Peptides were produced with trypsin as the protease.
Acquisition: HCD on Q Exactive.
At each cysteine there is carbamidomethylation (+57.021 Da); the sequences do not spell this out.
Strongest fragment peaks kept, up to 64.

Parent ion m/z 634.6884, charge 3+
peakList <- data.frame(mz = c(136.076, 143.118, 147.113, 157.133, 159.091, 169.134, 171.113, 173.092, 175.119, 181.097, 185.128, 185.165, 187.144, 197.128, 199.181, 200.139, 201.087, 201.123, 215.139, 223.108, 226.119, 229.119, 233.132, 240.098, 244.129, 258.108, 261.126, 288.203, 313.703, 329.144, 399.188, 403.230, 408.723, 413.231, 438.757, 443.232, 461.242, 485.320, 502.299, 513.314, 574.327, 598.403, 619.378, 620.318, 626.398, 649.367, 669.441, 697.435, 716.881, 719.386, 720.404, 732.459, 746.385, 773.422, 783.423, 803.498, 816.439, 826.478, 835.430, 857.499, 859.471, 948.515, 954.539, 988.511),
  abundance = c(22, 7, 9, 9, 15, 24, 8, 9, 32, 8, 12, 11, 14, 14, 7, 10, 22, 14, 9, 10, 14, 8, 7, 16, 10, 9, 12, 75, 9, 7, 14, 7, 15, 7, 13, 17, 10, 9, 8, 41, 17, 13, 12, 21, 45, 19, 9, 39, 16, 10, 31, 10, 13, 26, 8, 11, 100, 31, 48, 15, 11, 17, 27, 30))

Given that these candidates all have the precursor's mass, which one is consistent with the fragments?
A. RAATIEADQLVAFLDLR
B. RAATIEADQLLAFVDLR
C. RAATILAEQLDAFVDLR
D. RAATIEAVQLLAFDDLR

C, that is, RAATILAEQLDAFVDLR.

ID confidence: almost certain, 99%
Assigned peaks:
  175.119 y1
  226.119 int AAT-H2O
  244.129 int AAT
  288.203 y2
  313.703 b6^2
  329.144 int AEQ
  403.230 y3
  485.320 a5
  502.299 y4
  513.314 b5
  598.403 a6
  626.398 b6
  649.367 y5
  669.441 a7
  697.435 b7
  720.404 y6
  826.478 b8
  835.430 y7
  948.515 y8
  954.539 b9